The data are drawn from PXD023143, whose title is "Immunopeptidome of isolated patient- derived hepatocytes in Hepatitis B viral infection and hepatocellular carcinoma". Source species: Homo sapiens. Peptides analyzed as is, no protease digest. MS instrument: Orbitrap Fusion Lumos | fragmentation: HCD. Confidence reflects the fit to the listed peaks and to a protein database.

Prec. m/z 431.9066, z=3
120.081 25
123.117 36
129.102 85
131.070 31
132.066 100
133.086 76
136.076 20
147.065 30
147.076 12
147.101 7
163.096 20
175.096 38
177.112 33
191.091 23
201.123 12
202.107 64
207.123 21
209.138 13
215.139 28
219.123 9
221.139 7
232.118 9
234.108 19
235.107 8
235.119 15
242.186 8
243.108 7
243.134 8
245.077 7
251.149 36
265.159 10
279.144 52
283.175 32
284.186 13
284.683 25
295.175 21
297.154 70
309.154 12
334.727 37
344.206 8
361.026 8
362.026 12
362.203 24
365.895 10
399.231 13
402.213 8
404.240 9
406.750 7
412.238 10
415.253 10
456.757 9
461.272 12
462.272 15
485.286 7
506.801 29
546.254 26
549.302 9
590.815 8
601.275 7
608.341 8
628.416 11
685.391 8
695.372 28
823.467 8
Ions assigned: y1 = 147.076; y2 = 234.108; y3 = 362.203; y4 = 461.272; y5 = 608.341; y6 = 695.372; y7 = 823.467; y7²⁺ = 412.238; y10²⁺ = 590.815; b2 = 243.134; a2 = 215.139; Imm-F = 120.081
Leading candidate: LEDLKSFVKSQ
Match probability: 90%
Mods: none | Calculated monoisotopic mass: 1292.6976 Da | Share of listed intensity explained: 14% | Bond coverage: 9 of 10 | Protein: Complement component 1 Q subcomponent-binding protein, mitochondrial (C1QBP, Q07021) | Observed mass: 1292.698 Da | Order taken from the database: D3-L4